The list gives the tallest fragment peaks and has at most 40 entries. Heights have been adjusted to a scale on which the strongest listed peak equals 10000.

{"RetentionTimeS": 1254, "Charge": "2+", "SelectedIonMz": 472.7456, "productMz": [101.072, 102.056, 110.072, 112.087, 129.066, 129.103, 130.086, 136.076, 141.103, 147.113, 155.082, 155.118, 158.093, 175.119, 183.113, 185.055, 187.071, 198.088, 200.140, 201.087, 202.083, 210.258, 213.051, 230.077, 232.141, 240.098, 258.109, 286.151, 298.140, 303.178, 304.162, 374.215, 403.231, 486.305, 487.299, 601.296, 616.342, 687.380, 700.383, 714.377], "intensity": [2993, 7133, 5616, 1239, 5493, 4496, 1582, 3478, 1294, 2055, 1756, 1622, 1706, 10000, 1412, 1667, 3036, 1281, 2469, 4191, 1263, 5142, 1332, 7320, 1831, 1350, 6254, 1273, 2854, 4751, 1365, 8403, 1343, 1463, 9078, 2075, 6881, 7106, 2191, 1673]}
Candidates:
1. AGEAEIAAGR - 99%
Chemical formula: C38H65N13O15
Theoretical neutral mass: 943.4723 Da
Precursor error: +4.6 ppm
Cleavages seen: 8 of 9
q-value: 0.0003
Measured neutral mass: 943.477 Da
Labelled peaks:
175.119 → y1
232.141 → y2
303.178 → y3
374.215 → y4
487.299 → y5
616.342 → y6
687.380 → y7
129.066 → b2
258.109 → b3
158.093 → y1-NH3
286.151 → y3-NH3
240.098 → b3-H2O
101.072 → a2
187.071 → int GE
201.087 → int EA
102.056 → immonium E
112.087 → immonium R-NH3

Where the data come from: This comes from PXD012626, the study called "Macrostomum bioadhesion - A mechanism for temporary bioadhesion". The specimen is from Macrostomum lignano. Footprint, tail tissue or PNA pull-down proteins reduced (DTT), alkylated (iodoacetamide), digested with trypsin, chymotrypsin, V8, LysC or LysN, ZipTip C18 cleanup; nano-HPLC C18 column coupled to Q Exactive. Sample conditions: strain: DV1; material: tail tissue; extract: deglycosylated. The proteins underwent trypsin digestion. For these measurements the instrument was Q Exactive and fragmentation was done by HCD.